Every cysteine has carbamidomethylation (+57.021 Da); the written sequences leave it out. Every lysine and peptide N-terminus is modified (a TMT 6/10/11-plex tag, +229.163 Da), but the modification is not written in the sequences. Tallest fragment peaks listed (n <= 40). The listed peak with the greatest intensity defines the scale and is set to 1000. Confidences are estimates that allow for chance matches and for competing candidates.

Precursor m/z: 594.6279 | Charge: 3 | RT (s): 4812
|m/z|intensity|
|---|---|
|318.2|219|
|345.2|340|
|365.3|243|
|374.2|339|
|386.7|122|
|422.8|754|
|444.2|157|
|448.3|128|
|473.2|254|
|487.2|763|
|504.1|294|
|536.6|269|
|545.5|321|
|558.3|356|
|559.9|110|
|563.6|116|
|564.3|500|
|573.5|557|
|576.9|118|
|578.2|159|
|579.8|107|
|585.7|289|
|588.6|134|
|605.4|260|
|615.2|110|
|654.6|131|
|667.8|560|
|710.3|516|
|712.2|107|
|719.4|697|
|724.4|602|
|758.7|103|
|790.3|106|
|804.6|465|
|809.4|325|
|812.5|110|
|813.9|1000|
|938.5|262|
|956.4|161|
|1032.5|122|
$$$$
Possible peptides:
1. DVERDEVDFICR | 99%
Theoretical neutral mass: 1780.8617 Da; Error: +0.1 ppm; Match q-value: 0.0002; Source protein: T-complex protein 1 subunit delta (PAPYR_8727, A0ABQ8UA52); Taxon: Paratrimastix pyriformis; Observed mass: 1780.862 Da; Order not shown by the fragments: D8-F9
Matched peaks: 318.2 y2-NH3; 345.2 b1; 365.3 b4++; 422.8 b5++; 444.2 b2; 448.3 y3; 487.2 b6++; 536.6 b7++; 588.6 parent-H2O+++; 605.4 y9++; 667.8 b9++; 710.3 y5; 719.4 y11++; 724.4 b10++; 804.6 b11++; 809.4 y6; 938.5 y7

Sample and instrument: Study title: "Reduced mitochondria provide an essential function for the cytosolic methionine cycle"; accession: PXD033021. The sample was prepared from Paratrimastix pyriformis. Experimental condition: material: cells; tmt channels: differential centrifugation subcellular fractions (LOPIT). Proteins were subjected to digestion with trypsin. The measurements used Orbitrap Fusion as the mass spectrometer and CID for fragmentation. Fragment m/z values are accurate only to about 0.5.